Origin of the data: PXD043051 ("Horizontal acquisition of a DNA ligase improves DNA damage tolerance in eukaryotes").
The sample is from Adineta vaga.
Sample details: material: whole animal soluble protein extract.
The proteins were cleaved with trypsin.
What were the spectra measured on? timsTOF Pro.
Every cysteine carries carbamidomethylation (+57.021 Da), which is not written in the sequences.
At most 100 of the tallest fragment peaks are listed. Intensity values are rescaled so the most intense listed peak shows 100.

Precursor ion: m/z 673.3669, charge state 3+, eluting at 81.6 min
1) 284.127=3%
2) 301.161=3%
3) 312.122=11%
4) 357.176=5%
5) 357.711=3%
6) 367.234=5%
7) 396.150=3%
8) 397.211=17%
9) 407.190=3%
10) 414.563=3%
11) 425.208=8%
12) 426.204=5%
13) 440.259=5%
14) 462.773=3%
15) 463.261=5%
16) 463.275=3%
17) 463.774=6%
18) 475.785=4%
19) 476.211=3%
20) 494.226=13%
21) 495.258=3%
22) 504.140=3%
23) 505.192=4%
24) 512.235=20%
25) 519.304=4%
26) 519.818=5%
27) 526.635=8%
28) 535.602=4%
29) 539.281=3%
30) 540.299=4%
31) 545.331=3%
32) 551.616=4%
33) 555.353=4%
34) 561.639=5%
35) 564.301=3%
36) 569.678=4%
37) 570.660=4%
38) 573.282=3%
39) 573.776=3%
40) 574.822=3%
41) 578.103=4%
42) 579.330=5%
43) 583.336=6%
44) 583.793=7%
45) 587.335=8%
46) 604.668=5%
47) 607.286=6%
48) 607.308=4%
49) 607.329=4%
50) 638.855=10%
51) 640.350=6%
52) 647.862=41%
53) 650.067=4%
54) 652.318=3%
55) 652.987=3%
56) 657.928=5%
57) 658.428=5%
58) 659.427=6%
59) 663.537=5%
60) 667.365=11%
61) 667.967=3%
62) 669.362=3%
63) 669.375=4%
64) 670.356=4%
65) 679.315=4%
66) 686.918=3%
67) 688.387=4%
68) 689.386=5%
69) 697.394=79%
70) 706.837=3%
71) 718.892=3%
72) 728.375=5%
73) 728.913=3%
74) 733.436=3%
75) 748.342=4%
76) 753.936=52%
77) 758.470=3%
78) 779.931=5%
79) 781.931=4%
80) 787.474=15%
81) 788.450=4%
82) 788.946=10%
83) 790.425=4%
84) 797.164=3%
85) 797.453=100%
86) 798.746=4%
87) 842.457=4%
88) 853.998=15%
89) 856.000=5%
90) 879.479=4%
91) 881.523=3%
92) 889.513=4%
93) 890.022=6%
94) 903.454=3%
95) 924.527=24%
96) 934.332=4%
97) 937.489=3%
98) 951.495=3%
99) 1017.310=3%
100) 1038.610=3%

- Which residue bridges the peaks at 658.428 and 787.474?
  Subtraction gives 129.046, which matches the residue mass of glutamate (E) (129.043).

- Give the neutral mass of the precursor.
  Take the m/z, subtract 1.00728, multiply what remains by 3, and you get 2017.079 Da.

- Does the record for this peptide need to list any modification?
  Yes, the peptide is modified: cyclisation to pyroglutamate on the N-terminus.

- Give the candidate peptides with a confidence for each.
  (pyro)-QEALSLVEQIHELELKR (almost certain)

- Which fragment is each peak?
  {"797.453": "y13^2", "697.394": "y11^2", "753.936": "y12^2", "647.862": "y10^2", "924.527": "y7", "512.235": "b5", "397.211": "a4", "787.474": "y6", "853.998": "y14^2", "494.226": "b5-H2O", "312.122": "b3", "667.365": "precursor-H2O^3", "788.946": "y13-NH3^2", "638.855": "y10-H2O^2", "425.208": "b4", "890.022": "y15^2 iso1", "583.336": "y9^2", "357.176": "int. VEQ", "658.428": "y5", "728.375": "b13-H2O^2", "788.450": "y13-H2O^2", "607.308": "b6-H2O", "519.304": "y8^2", "688.387": "y11-H2O^2", "889.513": "y15^2", "284.127": "a3", "574.822": "y9-NH3^2", "407.190": "b4-H2O", "462.773": "y7^2", "545.331": "y4"}

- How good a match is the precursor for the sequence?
  Computed m/z 673.3687, giving -2.7 ppm error.

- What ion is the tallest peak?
  m/z 797.453 is identified as y13^2, representing the last 13 residues (SLVEQIHELELKR), charge 2+.